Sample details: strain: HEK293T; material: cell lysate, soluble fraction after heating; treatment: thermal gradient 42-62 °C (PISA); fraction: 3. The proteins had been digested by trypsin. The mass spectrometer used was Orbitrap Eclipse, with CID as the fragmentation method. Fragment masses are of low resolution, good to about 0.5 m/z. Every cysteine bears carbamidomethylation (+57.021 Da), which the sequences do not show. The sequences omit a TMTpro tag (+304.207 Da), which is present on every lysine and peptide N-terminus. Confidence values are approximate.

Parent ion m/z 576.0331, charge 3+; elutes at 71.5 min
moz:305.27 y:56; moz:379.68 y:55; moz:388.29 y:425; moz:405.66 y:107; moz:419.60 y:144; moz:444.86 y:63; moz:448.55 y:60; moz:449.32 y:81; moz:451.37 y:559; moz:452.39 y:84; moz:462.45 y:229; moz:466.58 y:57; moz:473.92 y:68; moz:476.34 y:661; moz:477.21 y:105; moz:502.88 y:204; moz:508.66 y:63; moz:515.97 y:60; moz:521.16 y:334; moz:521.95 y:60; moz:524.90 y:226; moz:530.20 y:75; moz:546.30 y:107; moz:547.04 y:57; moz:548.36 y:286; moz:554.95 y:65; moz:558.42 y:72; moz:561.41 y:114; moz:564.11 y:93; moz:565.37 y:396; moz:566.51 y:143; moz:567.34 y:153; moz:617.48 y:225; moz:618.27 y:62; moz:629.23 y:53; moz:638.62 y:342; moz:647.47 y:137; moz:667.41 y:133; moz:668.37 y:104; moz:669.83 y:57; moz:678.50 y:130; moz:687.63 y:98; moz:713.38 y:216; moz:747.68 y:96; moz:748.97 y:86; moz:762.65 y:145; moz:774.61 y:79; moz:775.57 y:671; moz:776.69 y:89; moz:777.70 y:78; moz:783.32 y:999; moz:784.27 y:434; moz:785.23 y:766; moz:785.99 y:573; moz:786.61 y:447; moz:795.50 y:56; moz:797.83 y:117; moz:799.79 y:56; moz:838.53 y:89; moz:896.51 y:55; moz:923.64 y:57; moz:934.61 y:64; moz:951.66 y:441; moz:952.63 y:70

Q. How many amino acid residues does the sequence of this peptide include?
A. 9 residues long.

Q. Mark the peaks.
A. y1 451.37, y2 565.37, y3 678.50, y4 775.57, y4++ 388.29, y5++ 444.86, b4 838.53, b5 951.66, b5++ 476.34, b6++ 524.90, b8++ 638.62, y2-NH3 548.36, y1 isotope 452.39, y2 isotope 566.51, y4 isotope 776.69, b5 isotope 952.63

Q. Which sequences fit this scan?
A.
#1 RYTIIPLNK 99%

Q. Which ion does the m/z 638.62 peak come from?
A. The signal at m/z 638.62 is annotated b8++: the first 8 residues (RYTIIPLN), charge 2+.